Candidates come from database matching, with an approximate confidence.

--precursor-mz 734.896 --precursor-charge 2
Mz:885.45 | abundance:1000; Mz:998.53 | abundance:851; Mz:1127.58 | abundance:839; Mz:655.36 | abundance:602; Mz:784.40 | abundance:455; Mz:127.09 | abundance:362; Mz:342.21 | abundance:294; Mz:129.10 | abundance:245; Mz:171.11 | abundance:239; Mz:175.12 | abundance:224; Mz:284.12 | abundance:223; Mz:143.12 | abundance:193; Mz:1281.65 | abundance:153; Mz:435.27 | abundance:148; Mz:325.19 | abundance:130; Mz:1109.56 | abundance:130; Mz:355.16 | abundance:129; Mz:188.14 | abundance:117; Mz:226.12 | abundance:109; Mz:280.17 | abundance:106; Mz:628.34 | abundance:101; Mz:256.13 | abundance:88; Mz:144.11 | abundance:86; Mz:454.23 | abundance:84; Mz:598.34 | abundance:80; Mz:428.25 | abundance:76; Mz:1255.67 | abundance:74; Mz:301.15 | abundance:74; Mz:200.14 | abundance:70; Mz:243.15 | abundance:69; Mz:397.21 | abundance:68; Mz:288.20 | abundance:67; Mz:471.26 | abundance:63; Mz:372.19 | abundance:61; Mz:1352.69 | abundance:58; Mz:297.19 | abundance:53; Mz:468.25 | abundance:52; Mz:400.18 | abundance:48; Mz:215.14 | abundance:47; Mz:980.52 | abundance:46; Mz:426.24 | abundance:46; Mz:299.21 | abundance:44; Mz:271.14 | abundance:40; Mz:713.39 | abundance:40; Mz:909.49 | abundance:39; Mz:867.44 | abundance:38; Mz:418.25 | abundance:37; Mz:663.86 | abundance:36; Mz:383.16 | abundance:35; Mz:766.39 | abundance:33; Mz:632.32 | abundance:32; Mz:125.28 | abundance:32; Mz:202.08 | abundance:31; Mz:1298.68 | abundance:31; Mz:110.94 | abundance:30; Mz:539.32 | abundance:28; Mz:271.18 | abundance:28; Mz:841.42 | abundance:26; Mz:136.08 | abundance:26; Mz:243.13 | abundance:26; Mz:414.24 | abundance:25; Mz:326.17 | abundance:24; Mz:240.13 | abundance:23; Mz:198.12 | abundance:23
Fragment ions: 136.08 (Imm-Y), 143.12 (a2), 171.11 (b2), 175.12 (y1), 215.14 (int. LT), 243.13 (int. EL), 243.15 (int. AK[Carbamyl]), 271.18 (y2-NH3), 288.20 (y2), 301.15 (int. K[Carbamyl]E), 325.19 (b3-NH3), 342.21 (b3), 372.19 (int. AK[Carbamyl]E), 414.24 (int. K[Carbamyl]EL), 418.25 (y3-NH3), 435.27 (y3), 454.23 (b4-NH3), 471.26 (b4), 598.34 (y4), 655.36 (y5), 766.39 (y6-H2O), 784.40 (y6), 867.44 (y7-H2O), 885.45 (y7), 980.52 (y8-H2O), 998.53 (y8), 1109.56 (y9-H2O), 1127.58 (y9), 1281.65 (y10-NH3), 1298.68 (y10), 1352.69 (y11-NH3)
Candidates, best first: {"VAK[Carbamyl]ELTEGYFIR": "fairly confident, 85%"}
PTMs: carbamylation on K3
Elemental formula: C67H105N17O20
Calculated mass: 1467.7722 Da
Explained intensity: 71%
Bond coverage: 10 of 11
Stretches of unproven order: V1-A2

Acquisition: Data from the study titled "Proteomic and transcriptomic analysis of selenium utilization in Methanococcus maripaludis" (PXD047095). Sample from Methanococcus maripaludis. Cell pellets lysed in urea/thiourea, reduced with DTT, alkylated with iodoacetamide, trypsin digested, ZipTip C18 desalted; nanoLC on Acclaim PepMap C18 with label-free DDA on a Q Exactive HF via NanoMate. Experimental condition: strain: JJ (DSM 2067); genome: CP026606; material: cells; medium: McSe medium. The digestion used trypsin. Fragmentation technique: HCD.